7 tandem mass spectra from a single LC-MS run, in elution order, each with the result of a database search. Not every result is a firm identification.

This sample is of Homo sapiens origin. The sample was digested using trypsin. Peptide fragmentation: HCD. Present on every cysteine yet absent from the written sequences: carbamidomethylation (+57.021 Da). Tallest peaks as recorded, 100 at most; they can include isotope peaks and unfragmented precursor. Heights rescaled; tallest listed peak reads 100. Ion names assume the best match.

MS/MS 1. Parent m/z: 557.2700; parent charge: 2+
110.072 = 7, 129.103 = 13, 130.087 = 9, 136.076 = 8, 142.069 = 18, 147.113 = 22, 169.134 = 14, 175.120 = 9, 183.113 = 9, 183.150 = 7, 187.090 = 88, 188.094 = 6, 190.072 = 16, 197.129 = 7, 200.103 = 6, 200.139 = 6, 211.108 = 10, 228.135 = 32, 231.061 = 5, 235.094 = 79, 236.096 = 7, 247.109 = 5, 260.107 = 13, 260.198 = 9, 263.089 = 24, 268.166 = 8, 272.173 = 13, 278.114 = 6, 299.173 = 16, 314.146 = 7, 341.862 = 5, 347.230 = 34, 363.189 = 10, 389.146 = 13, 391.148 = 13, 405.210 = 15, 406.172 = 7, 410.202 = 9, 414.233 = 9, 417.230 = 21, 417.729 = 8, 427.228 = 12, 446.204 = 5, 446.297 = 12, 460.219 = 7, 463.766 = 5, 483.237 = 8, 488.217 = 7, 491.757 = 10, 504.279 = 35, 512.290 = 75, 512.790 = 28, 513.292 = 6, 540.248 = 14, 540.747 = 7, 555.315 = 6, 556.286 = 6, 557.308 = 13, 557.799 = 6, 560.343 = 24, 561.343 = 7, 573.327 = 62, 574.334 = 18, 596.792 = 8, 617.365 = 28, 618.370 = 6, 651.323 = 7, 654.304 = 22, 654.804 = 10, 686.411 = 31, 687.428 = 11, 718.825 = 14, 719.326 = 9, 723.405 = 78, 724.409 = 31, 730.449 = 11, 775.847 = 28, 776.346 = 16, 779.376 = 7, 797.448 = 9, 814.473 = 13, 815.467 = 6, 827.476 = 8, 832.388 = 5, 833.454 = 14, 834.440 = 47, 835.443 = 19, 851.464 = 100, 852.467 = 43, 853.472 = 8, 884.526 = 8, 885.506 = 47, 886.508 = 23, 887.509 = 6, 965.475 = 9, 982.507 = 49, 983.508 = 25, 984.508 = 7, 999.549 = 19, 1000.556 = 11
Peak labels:
* 129.103 = y1-H2O
* 130.087 = y1-NH3
* 136.076 = immonium Y
* 147.113 = y1
* 235.094 = a2
* 236.096 = a2 M+1
* 260.198 = y2
* 263.089 = b2
* 347.230 = y3
* 391.148 = b3
* 406.172 = QYN internal
* 414.233 = NVSI internal
* 417.230 = y7-H2O 2+
* 417.729 = y7-H2O 2+ M+1
* 446.297 = y4
* 491.757 = y8 2+
* 560.343 = y5
* 561.343 = y5 M+1
* 723.405 = y6
* 724.409 = y6 M+1
* 833.454 = y7-H2O
* 834.440 = y7-NH3
* 835.443 = y7-NH3 M+1
* 851.464 = y7
* 852.467 = y7 M+1
* 853.472 = y7 M+2
* 965.475 = y8-NH3
* 982.507 = y8
* 983.508 = y8 M+1
* 984.508 = y8 M+2
Candidate: MMQYNVSIK (fairly high, 90%)
Elemental formula: C48H80N12O14S2
Precursor error: -9.3 ppm
Cleavages seen: 8 of 8
Protein: Oncostatin-M-specific receptor subunit beta (OSMR, Q99650)
Neutral mass: 1112.525 Da
Order taken from the database: none

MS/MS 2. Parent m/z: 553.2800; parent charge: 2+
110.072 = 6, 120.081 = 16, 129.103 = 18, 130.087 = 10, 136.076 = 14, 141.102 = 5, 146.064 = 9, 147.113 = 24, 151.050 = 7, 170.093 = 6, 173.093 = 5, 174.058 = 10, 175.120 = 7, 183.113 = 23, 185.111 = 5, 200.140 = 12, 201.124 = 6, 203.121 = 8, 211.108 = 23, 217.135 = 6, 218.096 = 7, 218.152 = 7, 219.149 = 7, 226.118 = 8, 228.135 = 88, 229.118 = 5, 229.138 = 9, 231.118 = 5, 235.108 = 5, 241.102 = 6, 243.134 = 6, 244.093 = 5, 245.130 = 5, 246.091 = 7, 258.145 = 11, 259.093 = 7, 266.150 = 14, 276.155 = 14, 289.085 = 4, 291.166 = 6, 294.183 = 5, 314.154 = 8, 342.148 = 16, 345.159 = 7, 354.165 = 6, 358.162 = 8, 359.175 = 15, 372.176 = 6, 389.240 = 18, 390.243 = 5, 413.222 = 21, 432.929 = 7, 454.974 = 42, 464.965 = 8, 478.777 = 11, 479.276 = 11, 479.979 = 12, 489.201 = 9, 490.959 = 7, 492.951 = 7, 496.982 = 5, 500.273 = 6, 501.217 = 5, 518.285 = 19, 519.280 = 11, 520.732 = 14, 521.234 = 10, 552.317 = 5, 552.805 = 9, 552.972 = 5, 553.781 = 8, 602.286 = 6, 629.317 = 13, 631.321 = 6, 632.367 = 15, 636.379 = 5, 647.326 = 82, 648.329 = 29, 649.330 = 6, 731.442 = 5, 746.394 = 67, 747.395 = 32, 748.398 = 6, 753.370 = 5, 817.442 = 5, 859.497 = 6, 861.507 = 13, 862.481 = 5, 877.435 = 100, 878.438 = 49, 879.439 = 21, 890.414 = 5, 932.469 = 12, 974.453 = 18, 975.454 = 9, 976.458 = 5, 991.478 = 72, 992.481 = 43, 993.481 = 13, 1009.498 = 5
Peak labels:
* 129.103 = y1-H2O
* 130.087 = y1-NH3
* 147.113 = y1
* 200.140 = a2
* 201.124 = VE-CO internal
* 203.121 = MV-CO internal
* 211.108 = b2-NH3
* 218.096 = NM-CO internal
* 228.135 = b2
* 229.118 = VE internal
* 229.138 = b2 M+1
* 231.118 = MV internal
* 243.134 = EL internal
* 246.091 = NM internal
* 258.145 = y2-H2O
* 259.093 = EE internal
* 276.155 = y2
* 342.148 = b3-NH3
* 345.159 = NMV internal
* 354.165 = EEL-H2O internal
* 358.162 = VEE internal
* 359.175 = b3
* 372.176 = EEL internal
* 389.240 = y3
* 390.243 = y3 M+1
* 489.201 = MVEE internal
* 500.273 = y4-H2O
* 501.217 = EELE internal
* 518.285 = y4
* 629.317 = y5-H2O
* 647.326 = y5
* 648.329 = y5 M+1
* 649.330 = y5 M+2
* 746.394 = y6
* 747.395 = y6 M+1
* 748.398 = y6 M+2
* 877.435 = y7
* 878.438 = y7 M+1
* 879.439 = y7 M+2
* 974.453 = y8-NH3
* 975.454 = y8-NH3 M+1
* 976.458 = y8-NH3 M+2
* 991.478 = y8
* 992.481 = y8 M+1
* 993.481 = y8 M+2
Candidate: INMVEELEK via the M+1 peak (fairly high, 90%)
Elemental formula: C47H81N11O17S
Cleavages seen: 8 of 8
Protein: Lysine--tRNA ligase (KARS1, Q15046)
Neutral mass: 1104.545 Da (M+1 peak)
Order taken from the database: none

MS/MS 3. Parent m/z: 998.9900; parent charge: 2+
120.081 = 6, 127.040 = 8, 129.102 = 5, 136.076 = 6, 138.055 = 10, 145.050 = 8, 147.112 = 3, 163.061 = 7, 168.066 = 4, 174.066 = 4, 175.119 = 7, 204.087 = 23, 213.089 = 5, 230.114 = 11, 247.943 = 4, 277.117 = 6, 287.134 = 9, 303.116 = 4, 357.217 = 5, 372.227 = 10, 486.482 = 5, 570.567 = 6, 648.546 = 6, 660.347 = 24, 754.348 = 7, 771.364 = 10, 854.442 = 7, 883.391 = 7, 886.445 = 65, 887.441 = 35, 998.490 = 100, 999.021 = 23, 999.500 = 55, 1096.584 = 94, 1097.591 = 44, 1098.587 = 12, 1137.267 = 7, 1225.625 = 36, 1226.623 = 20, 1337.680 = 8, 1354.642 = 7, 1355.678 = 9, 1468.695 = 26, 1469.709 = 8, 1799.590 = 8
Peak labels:
* 175.119 = y1
* 213.089 = b2-NH3
* 230.114 = b2
* 287.134 = b3
* 660.347 = y5
* 754.348 = b7-NH3
* 771.364 = b7
* 883.391 = b8-NH3
* 886.445 = y7
* 887.441 = y7 M+1
* 998.490 = prec 2+
* 1096.584 = y9
* 1097.591 = y9 M+1
* 1098.587 = y9 M+2
* 1225.625 = y10
* 1226.623 = y10 M+1
* 1468.695 = y12
* 1469.709 = y12 M+1
Candidate: TQGLQNEEPLPEGWEIR via the M+1 peak (fairly high, 90%)
Elemental formula: C87H134N24O30
Cleavages seen: 8 of 16
Protein: NEDD4-like E3 ubiquitin-protein ligase WWP1 (WWP1, Q9H0M0)
Neutral mass: 1995.965 Da (M+1 peak)
Order taken from the database: T1-Q2, L4-Q5, N6-E7, P9-L10, P11-E12, G13-I16

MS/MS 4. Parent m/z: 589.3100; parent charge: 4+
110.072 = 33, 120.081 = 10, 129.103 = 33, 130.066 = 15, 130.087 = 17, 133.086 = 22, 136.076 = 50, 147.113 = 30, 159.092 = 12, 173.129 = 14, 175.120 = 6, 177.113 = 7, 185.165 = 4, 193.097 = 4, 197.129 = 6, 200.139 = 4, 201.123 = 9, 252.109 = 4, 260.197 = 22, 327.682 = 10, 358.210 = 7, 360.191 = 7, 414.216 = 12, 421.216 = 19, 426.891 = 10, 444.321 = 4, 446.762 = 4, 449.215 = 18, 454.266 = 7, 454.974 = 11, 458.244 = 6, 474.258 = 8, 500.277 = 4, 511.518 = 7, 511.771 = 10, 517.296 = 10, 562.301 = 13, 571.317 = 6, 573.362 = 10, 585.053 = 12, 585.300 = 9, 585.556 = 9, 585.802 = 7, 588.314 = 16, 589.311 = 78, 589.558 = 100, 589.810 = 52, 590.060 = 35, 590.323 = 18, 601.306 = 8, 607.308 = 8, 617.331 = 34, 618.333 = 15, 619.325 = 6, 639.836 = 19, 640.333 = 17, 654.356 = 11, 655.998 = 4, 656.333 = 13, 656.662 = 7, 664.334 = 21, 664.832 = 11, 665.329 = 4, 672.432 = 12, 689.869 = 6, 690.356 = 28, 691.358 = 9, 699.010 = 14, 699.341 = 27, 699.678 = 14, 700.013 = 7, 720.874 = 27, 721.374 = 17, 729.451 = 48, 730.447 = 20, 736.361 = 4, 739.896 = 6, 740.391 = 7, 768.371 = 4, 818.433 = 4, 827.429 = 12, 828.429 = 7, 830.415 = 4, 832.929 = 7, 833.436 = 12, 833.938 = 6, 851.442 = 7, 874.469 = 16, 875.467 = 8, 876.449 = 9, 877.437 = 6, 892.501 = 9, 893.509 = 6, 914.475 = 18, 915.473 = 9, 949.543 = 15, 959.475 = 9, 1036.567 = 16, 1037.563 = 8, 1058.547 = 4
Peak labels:
* 110.072 = immonium H
* 129.103 = y1-H2O
* 130.087 = y1-NH3
* 136.076 = immonium Y
* 147.113 = y1
* 159.092 = immonium W
* 173.129 = SL-CO internal
* 201.123 = SL internal
* 252.109 = HN internal
* 260.197 = y2
* 327.682 = y5 2+
* 421.216 = a4
* 426.891 = y10 3+
* 449.215 = b4
* 500.277 = y4-NH3
* 511.518 = y16 4+
* 511.771 = y16 4+ M+1
* 517.296 = y4
* 562.301 = b5
* 585.053 = prec-NH3 4+
* 585.300 = prec-NH3 4+ M+1
* 585.556 = prec-NH3 4+ M+2
* 585.802 = prec-NH3 4+ M+3
* 589.311 = prec 4+
* 589.558 = prec 4+ M+1
* 589.810 = prec 4+ M+2
* 590.060 = prec 4+ M+3
* 607.308 = b10 2+
* 639.836 = y10 2+
* 640.333 = y10 2+ M+1
* 654.356 = y5
* 655.998 = b16 3+
* 664.334 = b11 2+
* 664.832 = b11 2+ M+1
* 665.329 = b11 2+ M+2
* 690.356 = b6
* 691.358 = b6 M+1
* 699.010 = b17 3+
* 699.341 = b17 3+ M+1
* 699.678 = b17 3+ M+2
* 700.013 = b17 3+ M+3
* 720.874 = b12 2+
* 721.374 = b12 2+ M+1
* 739.896 = y12 2+
* 740.391 = y12 2+ M+1
* 768.371 = PYHQEL internal
* 832.929 = y13 2+
* 833.436 = y13 2+ M+1
* 833.938 = y13 2+ M+2
* 876.449 = b7
* 914.475 = y7
* 915.473 = y7 M+1
* 959.475 = b8-H2O
* 1058.547 = b9-H2O
Candidate: [-17.0265]-QSLHLQWTVHNLPYHQELK (fairly high, 90%)
Elemental formula: C109H160N30O29
Precursor error: +6.0 ppm
Cleavages seen: 14 of 18
Protein: Oncostatin-M-specific receptor subunit beta (OSMR, Q99650)
Neutral mass: 2353.211 Da
Order taken from the database: Q1-L3, T8-V9, P13-Y14

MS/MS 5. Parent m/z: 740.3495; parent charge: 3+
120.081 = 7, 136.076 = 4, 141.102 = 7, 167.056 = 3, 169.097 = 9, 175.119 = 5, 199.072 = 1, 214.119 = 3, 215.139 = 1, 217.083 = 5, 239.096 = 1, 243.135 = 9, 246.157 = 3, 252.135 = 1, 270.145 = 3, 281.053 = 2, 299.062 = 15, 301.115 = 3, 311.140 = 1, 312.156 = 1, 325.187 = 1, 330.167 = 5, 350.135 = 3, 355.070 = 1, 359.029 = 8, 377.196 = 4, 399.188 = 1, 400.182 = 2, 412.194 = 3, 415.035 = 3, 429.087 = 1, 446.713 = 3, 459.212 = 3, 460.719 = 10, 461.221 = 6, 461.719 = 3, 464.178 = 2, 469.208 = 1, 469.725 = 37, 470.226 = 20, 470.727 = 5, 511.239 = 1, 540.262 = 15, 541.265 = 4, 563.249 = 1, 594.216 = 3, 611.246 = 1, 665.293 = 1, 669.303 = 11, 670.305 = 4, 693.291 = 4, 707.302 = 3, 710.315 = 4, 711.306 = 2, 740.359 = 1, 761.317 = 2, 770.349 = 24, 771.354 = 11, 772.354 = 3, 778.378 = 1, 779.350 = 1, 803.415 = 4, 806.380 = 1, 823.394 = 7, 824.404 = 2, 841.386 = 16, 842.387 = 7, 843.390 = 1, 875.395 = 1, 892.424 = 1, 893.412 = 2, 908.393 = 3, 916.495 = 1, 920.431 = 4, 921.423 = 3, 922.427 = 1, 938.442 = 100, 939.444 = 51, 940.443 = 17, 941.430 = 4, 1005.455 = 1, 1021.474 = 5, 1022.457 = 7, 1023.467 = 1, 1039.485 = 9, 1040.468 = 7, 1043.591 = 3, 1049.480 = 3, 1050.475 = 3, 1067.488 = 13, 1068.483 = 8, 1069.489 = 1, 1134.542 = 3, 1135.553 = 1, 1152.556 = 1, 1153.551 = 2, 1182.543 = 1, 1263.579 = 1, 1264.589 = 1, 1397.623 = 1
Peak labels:
* 120.081 = immonium F
* 136.076 = immonium Y
* 141.102 = PA-CO internal
* 169.097 = PA internal
* 175.119 = y1
* 199.072 = SE-H2O internal
* 214.119 = b2
* 215.139 = EL-CO internal
* 217.083 = SE internal
* 243.135 = EL internal
* 246.157 = y2
* 252.135 = PAT-H2O internal
* 270.145 = PAT internal
* 301.115 = NGE internal
* 311.140 = YF internal
* 312.156 = LSE-H2O internal
* 330.167 = LSE internal
* 350.135 = GEY internal
* 377.196 = y3
* 399.188 = EPAT internal
* 400.182 = b4
* 412.194 = y7-H2O 2+
* 459.212 = SELE internal
* 460.719 = y8-H2O 2+
* 461.221 = y8-H2O 2+ M+1
* 461.719 = y8-H2O 2+ M+2
* 464.178 = NGEY internal
* 469.725 = y8 2+
* 470.226 = y8 2+ M+1
* 470.727 = y8 2+ M+2
* 540.262 = y4
* 541.265 = y4 M+1
* 563.249 = b5
* 669.303 = y5
* 670.305 = y5 M+1
* 693.291 = b6-NH3
* 710.315 = b6
* 770.349 = y6
* 771.354 = y6 M+1
* 772.354 = y6 M+2
* 806.380 = b7-NH3
* 823.394 = b7
* 824.404 = b7 M+1
* 841.386 = y7
* 842.387 = y7 M+1
* 843.390 = y7 M+2
* 892.424 = b8-H2O
* 893.412 = b8-NH3
* 920.431 = y8-H2O
* 921.423 = y8-NH3
* 922.427 = y8-NH3 M+1
* 938.442 = y8
* 939.444 = y8 M+1
* 940.443 = y8 M+2
* 1021.474 = b9-H2O
* 1022.457 = b9-NH3
* 1023.467 = b9-NH3 M+1
* 1039.485 = b9
* 1049.480 = y9-H2O
* 1050.475 = y9-H2O M+1
* 1067.488 = y9
* 1068.483 = y9 M+1
* 1069.489 = y9 M+2
* 1134.542 = b10-H2O
* 1135.553 = b10-H2O M+1
* 1152.556 = b10
* 1263.579 = b11-H2O
* 1264.589 = b11-H2O M+1
Candidate: VNGEYFLSELEPATEYMAR (high, 99%)
Elemental formula: C99H147N23O33S
Precursor error: +0.6 ppm
Cleavages seen: 15 of 18
Protein: Oncostatin-M-specific receptor subunit beta (OSMR, Q99650)
Neutral mass: 2218.027 Da
Order taken from the database: V1-N2, G3-E4, S8-E9

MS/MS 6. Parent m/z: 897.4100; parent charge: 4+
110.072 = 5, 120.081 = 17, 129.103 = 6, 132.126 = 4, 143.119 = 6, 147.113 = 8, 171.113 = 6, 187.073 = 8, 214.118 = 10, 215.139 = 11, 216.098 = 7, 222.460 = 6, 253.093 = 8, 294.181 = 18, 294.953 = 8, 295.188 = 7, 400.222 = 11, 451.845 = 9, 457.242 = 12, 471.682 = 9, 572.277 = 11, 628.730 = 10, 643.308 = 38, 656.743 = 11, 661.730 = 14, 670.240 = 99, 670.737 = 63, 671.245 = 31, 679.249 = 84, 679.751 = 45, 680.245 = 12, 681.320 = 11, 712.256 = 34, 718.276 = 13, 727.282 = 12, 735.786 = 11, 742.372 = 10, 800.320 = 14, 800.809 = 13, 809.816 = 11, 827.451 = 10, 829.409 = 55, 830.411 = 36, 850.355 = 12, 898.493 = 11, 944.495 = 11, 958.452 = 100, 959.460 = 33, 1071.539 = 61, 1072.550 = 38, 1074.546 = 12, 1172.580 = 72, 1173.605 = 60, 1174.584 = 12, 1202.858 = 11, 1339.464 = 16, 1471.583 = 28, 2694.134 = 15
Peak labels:
* 110.072 = immonium H
* 120.081 = immonium F
* 129.103 = y1-H2O
* 143.119 = GL-CO internal
* 147.113 = y1
* 171.113 = GL internal
* 187.073 = GE internal
* 214.118 = NV internal
* 215.139 = TI internal
* 216.098 = NT internal
* 253.093 = b2
* 294.181 = y2
* 457.242 = y3
* 572.277 = y4
* 628.730 = b11 2+
* 643.308 = y5
* 670.240 = b12-H2O 2+
* 670.737 = b12-H2O 2+ M+1
* 671.245 = b12-H2O 2+ M+2
* 679.249 = b12 2+
* 679.751 = b12 2+ M+1
* 712.256 = b6
* 727.282 = b13-NH3 2+
* 735.786 = b13 2+
* 742.372 = y6
* 800.320 = b14-H2O 2+
* 800.809 = b14-NH3 2+
* 829.409 = y7
* 830.411 = y7 M+1
* 850.355 = b15-NH3 2+
* 958.452 = y8
* 959.460 = y8 M+1
* 1071.539 = y9
* 1072.550 = y9 M+1
* 1172.580 = y10
* 1339.464 = b12-H2O
Candidate: HDSEQDNSDNNTIFVQGLGENVTIESVADYFK via the M+1 peak (medium, 70%); or HDSEQDNSDNNTIFVQGLGEN[+0.9840]VTIESVADYFK (very low, 10%); or HDSEQDNSDNNTIFVQ[+0.9840]GLGENVTIESVADYFK (very low, 5%)
Protein: RNA-binding protein FUS (FUS, P35637)
Neutral mass: 3585.611 Da (M+1 peak)

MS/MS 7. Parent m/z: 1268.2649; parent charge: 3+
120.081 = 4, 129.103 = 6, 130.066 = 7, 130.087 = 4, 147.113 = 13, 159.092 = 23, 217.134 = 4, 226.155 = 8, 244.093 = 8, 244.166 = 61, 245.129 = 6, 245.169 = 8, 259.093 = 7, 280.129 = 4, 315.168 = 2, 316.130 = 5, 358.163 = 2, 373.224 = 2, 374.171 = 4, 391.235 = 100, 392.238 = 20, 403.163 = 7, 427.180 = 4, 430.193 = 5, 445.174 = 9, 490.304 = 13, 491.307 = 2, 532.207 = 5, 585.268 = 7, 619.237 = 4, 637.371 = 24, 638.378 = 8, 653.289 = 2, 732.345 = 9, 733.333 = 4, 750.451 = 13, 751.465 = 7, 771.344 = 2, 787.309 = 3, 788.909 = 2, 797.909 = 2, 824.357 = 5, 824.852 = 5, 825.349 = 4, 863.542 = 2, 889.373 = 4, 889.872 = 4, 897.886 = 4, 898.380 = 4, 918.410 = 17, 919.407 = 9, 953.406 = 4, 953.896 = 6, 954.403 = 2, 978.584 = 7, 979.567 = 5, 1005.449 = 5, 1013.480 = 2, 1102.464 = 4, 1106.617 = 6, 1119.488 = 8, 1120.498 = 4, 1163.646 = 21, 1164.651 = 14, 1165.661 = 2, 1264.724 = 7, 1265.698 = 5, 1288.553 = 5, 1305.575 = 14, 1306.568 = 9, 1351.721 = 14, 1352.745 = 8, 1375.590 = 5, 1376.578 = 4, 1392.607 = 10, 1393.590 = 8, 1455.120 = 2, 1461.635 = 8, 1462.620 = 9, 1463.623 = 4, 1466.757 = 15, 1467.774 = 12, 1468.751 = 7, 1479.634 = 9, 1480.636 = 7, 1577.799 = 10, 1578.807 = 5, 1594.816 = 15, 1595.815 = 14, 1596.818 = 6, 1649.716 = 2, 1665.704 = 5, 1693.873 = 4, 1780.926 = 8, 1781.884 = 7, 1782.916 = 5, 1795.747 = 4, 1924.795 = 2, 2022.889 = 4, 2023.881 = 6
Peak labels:
* 120.081 = immonium F
* 129.103 = y1-H2O
* 130.087 = y1-NH3
* 147.113 = y1
* 159.092 = immonium W
* 217.134 = a2
* 226.155 = y2-H2O
* 244.093 = QD internal
* 244.166 = y2
* 245.129 = b2
* 245.169 = y2 M+1
* 259.093 = EE internal
* 315.168 = SVQ internal
* 316.130 = WE internal
* 358.163 = EEV internal
* 373.224 = y3-H2O
* 374.171 = b3
* 391.235 = y3
* 392.238 = y3 M+1
* 403.163 = SWE internal
* 430.193 = SVQD internal
* 445.174 = WEE internal
* 490.304 = y4
* 491.307 = y4 M+1
* 532.207 = SWEE internal
* 585.268 = b5
* 637.371 = y5
* 638.378 = y5 M+1
* 732.345 = b6
* 750.451 = y6
* 771.344 = PEPNFW internal
* 788.909 = y14-H2O 2+
* 797.909 = y14 2+
* 863.542 = y7
* 918.410 = b7
* 919.407 = b7 M+1
* 978.584 = y8
* 1005.449 = b8
* 1102.464 = b9-NH3
* 1106.617 = y9
* 1119.488 = b9
* 1120.498 = b9 M+1
* 1163.646 = y10
* 1164.651 = y10 M+1
* 1165.661 = y10 M+2
* 1288.553 = b10-NH3
* 1305.575 = b10
* 1306.568 = b10 M+1
* 1351.721 = y12
* 1375.590 = b11-NH3
* 1392.607 = b11
* 1461.635 = b12-H2O
* 1462.620 = b12-NH3
* 1463.623 = b12-NH3 M+1
* 1466.757 = y13
* 1479.634 = b12
* 1480.636 = b12 M+1
* 1577.799 = y14-NH3
* 1578.807 = y14-NH3 M+1
* 1594.816 = y14
* 1595.815 = y14 M+1
* 1596.818 = y14 M+2
* 1665.704 = b13
* 1693.873 = y15
* 1780.926 = y16
* 2022.889 = b16
* 2023.881 = b16 M+1
Candidate: FPEPNFWSNWSSWEEVSVQDSTGQDILFVFPK (high, 98%)
Elemental formula: C179H244N40O53
Precursor error: +2.7 ppm
Cleavages seen: 26 of 31
Protein: Oncostatin-M-specific receptor subunit beta (OSMR, Q99650)
Neutral mass: 3801.773 Da
Order taken from the database: F1-P2, P4-N5, E14-V16, S21-T22